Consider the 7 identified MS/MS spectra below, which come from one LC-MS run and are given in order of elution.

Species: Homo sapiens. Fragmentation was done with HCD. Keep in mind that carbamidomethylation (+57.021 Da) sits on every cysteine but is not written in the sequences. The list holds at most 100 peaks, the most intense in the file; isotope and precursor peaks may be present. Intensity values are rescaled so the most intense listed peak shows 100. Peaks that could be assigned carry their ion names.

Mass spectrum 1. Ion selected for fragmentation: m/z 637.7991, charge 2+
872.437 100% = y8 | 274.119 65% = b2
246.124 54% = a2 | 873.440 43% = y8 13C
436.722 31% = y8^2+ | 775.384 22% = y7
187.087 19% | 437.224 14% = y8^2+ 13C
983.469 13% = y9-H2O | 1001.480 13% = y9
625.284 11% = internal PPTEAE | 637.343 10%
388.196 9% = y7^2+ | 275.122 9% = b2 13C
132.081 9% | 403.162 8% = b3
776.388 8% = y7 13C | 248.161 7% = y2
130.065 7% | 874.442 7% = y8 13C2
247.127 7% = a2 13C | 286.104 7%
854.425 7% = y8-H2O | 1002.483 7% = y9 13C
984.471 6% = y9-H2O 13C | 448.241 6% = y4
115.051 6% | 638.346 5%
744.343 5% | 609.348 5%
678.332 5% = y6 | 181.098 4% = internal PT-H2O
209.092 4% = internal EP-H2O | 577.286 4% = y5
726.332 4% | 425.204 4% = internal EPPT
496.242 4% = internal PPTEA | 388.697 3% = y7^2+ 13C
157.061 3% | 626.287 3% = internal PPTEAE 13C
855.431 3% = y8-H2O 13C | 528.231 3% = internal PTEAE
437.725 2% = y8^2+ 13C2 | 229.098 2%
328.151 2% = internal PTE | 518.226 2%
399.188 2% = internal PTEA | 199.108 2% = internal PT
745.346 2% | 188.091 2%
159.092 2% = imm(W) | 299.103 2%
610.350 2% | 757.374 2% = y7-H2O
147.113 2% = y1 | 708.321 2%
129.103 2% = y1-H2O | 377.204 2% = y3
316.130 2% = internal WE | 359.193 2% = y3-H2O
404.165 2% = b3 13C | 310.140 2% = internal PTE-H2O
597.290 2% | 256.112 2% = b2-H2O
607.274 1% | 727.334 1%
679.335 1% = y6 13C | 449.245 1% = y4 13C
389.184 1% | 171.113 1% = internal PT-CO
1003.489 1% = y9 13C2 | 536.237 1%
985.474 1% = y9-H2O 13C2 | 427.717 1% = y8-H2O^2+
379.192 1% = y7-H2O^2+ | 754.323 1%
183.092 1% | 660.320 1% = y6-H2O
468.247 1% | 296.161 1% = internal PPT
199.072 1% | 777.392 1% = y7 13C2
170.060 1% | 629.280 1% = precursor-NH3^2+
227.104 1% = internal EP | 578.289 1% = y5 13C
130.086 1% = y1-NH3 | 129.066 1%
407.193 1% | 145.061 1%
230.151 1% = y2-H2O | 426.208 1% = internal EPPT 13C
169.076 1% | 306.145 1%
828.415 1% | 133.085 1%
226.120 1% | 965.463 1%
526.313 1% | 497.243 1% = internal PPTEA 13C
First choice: SWEPPTEAETK
Probability: 99%
Alternatives: nothing close

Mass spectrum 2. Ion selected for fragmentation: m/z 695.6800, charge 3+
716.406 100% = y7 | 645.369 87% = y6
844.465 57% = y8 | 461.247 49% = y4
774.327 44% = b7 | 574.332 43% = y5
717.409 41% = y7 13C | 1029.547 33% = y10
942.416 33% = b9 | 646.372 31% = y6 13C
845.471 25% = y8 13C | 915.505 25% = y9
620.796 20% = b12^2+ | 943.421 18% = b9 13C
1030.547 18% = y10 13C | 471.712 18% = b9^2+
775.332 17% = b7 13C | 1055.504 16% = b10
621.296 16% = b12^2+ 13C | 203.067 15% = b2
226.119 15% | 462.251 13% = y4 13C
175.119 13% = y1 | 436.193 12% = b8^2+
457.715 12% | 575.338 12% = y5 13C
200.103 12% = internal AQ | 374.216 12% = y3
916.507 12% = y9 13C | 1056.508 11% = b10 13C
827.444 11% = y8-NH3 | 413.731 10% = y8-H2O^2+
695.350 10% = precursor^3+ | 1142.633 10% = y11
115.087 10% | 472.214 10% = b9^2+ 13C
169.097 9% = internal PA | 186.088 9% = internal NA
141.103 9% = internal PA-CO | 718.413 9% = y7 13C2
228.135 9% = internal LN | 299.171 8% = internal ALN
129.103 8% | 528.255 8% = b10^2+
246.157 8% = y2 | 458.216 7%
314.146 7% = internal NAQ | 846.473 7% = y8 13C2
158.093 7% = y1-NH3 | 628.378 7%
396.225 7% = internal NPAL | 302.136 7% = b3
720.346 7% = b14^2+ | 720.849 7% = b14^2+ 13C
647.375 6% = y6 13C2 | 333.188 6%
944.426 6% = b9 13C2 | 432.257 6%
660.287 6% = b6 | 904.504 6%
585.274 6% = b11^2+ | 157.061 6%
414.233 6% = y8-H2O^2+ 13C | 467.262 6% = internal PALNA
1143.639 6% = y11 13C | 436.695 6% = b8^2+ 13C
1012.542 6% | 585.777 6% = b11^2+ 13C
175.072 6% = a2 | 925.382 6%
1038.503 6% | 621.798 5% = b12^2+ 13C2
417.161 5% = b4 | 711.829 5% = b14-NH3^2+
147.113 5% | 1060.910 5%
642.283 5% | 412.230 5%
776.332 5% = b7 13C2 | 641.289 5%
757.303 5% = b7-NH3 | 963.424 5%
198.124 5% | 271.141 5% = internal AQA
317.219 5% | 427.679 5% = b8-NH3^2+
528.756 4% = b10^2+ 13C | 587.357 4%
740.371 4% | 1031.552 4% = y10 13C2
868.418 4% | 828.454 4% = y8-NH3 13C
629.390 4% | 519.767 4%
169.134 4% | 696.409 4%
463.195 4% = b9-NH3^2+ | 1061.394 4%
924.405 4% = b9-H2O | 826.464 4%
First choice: SDVDKDNPALNAQAALSQAR via the M+1 peak
Probability: 90%
Alternatives: nothing close

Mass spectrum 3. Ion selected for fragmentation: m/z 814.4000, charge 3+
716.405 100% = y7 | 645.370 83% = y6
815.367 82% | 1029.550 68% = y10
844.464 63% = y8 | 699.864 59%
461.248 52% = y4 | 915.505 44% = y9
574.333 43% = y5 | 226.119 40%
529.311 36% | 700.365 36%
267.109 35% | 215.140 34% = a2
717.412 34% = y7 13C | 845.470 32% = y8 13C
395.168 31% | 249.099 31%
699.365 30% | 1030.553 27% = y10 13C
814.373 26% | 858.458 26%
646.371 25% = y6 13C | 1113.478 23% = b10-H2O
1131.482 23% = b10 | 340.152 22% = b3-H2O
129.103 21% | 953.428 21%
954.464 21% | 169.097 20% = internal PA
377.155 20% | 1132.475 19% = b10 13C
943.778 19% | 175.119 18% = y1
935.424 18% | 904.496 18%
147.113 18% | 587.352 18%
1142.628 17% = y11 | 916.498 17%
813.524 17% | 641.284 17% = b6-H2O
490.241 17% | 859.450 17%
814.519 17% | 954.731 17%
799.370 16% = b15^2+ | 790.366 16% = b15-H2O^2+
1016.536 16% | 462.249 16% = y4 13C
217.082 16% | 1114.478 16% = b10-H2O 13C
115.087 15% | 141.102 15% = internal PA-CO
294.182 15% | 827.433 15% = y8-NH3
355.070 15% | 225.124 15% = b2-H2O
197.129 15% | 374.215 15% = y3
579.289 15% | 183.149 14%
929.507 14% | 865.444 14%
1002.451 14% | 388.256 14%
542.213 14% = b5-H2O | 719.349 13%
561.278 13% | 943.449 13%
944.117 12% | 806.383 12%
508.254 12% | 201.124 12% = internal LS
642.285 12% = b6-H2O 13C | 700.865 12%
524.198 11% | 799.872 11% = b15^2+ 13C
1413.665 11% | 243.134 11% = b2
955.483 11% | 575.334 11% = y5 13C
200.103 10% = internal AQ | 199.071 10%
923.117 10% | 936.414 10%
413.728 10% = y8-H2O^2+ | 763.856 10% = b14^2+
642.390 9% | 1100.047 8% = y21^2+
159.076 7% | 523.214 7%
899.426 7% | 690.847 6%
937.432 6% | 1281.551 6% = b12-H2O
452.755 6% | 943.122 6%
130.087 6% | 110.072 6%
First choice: ELDSDVDKDNPALNAQAALSQAR
Probability: 99%
Alternatives: nothing close

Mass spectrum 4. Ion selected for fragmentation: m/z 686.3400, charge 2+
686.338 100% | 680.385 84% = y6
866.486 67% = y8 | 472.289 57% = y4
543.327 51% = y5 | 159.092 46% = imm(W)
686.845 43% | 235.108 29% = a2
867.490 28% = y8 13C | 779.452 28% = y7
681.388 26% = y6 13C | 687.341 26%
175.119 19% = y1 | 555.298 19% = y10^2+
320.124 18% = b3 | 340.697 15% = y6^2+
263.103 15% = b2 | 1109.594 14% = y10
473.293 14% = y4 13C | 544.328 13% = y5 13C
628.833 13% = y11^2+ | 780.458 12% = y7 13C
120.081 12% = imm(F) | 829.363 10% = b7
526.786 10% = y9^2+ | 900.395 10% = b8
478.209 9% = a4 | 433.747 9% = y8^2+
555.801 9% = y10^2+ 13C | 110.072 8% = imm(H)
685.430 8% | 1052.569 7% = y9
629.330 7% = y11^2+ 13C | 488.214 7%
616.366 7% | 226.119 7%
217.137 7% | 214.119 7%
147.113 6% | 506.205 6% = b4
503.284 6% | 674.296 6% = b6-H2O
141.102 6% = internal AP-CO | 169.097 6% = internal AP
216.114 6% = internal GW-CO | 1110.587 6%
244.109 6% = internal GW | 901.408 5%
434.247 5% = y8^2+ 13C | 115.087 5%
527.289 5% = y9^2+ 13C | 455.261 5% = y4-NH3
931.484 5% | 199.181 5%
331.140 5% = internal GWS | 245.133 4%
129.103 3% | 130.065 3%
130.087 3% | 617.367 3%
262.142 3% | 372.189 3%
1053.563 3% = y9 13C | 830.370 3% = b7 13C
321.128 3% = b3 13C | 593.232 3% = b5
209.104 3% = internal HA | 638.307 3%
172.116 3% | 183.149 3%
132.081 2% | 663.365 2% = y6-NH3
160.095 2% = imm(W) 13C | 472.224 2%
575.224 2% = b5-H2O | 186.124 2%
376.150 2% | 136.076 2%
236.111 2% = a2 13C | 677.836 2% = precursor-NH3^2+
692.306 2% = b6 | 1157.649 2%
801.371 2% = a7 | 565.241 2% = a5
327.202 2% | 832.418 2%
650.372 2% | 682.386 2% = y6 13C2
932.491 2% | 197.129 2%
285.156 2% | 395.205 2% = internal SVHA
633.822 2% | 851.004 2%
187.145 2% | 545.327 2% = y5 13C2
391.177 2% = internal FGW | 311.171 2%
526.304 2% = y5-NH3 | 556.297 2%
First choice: DFGWSVHAPSLR
Probability: 99%
Alternatives: nothing close

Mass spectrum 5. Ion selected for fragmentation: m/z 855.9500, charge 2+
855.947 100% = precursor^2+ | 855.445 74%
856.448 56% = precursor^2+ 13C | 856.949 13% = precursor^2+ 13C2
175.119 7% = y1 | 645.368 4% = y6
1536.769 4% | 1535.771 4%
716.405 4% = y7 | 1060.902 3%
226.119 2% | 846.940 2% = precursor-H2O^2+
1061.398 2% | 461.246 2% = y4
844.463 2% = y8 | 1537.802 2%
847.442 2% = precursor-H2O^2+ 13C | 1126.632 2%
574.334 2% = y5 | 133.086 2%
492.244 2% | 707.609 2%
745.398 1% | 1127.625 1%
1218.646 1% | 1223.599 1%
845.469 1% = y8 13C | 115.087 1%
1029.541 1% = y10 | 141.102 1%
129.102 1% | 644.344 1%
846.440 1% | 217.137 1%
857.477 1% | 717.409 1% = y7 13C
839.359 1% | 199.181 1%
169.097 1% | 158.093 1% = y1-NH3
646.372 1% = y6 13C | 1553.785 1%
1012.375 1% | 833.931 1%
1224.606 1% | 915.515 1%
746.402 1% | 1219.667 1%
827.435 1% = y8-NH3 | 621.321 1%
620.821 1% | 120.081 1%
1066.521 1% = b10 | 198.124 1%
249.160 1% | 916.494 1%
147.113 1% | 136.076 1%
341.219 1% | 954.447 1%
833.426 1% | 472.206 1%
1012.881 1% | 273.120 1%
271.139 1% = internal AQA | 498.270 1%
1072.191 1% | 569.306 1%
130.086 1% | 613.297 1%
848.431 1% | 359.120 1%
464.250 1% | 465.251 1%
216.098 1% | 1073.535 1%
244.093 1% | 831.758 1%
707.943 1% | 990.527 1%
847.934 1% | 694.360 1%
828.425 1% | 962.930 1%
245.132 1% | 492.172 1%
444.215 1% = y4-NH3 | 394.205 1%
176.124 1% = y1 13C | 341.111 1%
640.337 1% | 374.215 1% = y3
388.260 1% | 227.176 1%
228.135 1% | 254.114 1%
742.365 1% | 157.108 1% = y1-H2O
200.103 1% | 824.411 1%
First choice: (+43.01)-KDNPALNAQAALSQAR
Probability: 98%
Alternatives: nothing close

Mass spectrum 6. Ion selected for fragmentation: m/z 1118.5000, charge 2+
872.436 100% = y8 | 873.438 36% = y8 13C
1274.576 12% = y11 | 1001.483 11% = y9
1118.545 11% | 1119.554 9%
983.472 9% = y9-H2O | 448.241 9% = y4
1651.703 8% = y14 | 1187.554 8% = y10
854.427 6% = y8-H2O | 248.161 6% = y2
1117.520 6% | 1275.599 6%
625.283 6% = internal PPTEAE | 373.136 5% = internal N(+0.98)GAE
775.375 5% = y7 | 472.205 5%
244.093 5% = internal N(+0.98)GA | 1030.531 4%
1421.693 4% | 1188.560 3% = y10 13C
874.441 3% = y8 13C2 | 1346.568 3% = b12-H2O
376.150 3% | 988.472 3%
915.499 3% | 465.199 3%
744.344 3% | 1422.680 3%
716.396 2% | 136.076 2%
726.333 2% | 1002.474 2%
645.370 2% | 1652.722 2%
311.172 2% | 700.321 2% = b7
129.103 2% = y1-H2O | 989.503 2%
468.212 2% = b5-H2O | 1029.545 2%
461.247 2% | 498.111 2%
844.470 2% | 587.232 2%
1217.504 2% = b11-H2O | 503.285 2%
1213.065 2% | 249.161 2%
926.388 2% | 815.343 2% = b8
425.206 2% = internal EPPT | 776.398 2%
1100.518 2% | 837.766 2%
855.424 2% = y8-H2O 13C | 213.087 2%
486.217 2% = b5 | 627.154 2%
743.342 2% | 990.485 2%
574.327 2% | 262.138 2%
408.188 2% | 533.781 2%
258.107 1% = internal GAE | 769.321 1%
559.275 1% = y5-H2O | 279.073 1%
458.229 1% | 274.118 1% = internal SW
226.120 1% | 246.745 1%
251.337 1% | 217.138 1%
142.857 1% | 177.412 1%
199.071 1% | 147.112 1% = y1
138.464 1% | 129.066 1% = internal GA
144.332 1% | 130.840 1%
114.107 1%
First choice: LN(+0.98)GAEVDDFSWEPPTEAETK
Probability: 99%
Alternatives: nothing close

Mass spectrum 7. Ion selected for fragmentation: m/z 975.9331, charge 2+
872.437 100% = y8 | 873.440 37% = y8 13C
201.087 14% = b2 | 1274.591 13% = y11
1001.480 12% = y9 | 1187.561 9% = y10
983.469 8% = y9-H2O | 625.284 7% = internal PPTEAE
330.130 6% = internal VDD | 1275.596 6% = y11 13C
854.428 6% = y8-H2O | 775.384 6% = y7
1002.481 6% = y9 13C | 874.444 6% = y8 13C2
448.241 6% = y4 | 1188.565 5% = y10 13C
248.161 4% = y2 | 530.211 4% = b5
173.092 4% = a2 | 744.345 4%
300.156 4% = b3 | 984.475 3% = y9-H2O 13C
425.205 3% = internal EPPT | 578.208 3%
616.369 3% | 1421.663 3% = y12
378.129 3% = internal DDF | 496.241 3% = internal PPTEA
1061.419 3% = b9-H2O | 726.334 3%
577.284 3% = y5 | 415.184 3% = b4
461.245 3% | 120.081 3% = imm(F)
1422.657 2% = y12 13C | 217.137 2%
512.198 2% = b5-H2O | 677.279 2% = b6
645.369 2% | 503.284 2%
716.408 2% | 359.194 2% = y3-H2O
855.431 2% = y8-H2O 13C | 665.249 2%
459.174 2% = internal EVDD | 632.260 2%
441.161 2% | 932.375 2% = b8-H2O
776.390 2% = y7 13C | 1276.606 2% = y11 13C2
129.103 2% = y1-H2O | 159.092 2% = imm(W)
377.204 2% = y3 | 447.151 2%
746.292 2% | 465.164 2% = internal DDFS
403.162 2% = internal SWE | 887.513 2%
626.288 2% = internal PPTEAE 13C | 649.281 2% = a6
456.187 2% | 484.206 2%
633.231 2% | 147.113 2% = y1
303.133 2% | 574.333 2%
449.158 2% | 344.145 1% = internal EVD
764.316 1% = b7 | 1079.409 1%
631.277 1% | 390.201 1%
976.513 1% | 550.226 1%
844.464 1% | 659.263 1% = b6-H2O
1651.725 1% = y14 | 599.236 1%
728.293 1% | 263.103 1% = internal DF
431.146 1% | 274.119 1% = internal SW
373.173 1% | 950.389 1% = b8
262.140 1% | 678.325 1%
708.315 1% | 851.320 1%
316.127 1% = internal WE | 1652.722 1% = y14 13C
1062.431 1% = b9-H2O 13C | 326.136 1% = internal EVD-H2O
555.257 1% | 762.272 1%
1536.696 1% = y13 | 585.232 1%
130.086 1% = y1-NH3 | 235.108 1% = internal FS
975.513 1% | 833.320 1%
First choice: AEVDDFSWEPPTEAETK
Probability: 99%
Alternatives: nothing close